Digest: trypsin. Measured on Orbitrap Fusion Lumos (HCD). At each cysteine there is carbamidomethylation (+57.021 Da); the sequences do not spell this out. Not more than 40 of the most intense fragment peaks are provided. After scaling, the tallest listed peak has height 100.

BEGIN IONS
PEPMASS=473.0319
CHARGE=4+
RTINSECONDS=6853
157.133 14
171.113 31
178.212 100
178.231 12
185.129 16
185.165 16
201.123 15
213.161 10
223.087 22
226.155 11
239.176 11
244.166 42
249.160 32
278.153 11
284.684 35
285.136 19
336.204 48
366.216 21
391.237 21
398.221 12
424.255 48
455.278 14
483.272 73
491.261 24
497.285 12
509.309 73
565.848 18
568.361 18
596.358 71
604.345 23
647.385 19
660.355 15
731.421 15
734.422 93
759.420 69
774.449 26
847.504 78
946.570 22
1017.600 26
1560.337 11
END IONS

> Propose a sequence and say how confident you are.
VVHFIYIAVLSQKFPK (confident)

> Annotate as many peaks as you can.
int. IA-CO 157.133 | int. AV 171.113 | int. IA 185.129 | int. VL-CO 185.165 | int. LS 201.123 | int. VL 213.161 | y2-H2O 226.155 | y2 244.166 | int. HF 285.136 | b3 336.204 | y3 391.237 | int. HFI 398.221 | y7 2+ 424.255 | a4 455.278 | b4 483.272 | int. SQKF 491.261 | int. VHFI 497.285 | y9 2+ 509.309 | y10 2+ 565.848 | a5 568.361 | b5 596.358 | y5 647.385 | a6 731.421 | y6 734.422 | b6 759.420 | y7 847.504 | y8 946.570 | y9 1017.600

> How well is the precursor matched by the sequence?
The theoretical m/z is 473.0316, which gives an error of +0.5 ppm.

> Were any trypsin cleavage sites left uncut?
Count: 1. Location: after K13.

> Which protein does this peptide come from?
Afamin (AFM, A0A5F7ZHW4), residues 234 to 249; it is shared, with other genes numbering 1.

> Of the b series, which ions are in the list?
b3, b4, b5 and b6.